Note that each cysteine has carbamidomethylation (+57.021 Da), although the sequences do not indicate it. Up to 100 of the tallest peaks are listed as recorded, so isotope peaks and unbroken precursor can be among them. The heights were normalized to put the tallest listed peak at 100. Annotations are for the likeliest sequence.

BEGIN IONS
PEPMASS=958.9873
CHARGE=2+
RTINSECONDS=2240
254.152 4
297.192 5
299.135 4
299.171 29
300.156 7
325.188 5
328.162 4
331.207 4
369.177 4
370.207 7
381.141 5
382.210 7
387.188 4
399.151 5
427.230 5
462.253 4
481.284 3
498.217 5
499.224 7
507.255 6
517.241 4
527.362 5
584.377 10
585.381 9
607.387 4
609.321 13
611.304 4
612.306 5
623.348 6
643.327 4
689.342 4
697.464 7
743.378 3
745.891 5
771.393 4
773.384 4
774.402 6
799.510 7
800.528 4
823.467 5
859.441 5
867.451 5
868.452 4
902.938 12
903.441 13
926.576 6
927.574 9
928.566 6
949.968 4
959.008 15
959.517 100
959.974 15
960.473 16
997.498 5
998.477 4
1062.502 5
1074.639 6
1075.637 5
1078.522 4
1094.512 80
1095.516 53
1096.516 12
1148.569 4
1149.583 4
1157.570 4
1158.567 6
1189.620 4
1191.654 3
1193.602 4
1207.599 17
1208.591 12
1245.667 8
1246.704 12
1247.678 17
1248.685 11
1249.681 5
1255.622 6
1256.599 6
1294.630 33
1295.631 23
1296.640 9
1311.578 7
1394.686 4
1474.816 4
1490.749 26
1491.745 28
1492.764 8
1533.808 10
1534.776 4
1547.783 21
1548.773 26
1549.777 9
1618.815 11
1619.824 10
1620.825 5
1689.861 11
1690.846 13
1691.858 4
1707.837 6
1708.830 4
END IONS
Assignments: int GPV 254.15, b3 299.17, int AGPV 325.19, int QAAG 328.16, y3 331.21, b4 370.21, b5 427.23, y4 462.25, b6-NH3 507.26, y5 609.32, b7 623.35, y13^2 745.89, y14^2 774.40, b9 823.47, parent-H2O^2 949.97, y9 1094.51, y9+i 1095.52, y9+2i 1096.52, y10 1207.60, y11 1294.63, y11+i 1295.63, y11+2i 1296.64, y13 1490.75, y13+i 1491.75, y14 1547.78, y14+i 1548.77, y14+2i 1549.78, y15 1618.82, y15+i 1619.82, y15+2i 1620.83, y16 1689.86
Putative peptide: VQAAGPVSLPCLDFMGVR
ID confidence: 99%
Modifications: only the fixed ones
Molecular formula: C84H137N23O24S2
Calculated mass: 1915.9648 Da
Precursor mass error: -2.5 ppm
Explained intensity: 47%
Bonds covered: 10 of 17
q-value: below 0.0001
Protein's organism: Myxococcus xanthus

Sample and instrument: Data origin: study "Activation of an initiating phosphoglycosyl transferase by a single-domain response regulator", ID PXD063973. Source species: Myxococcus xanthus DK 1622. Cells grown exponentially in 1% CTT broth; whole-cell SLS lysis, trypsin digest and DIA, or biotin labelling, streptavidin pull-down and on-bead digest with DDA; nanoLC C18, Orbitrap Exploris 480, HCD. Protease for the digest: trypsin. The instrument in this experiment was Orbitrap Exploris 480; ions were fragmented by HCD.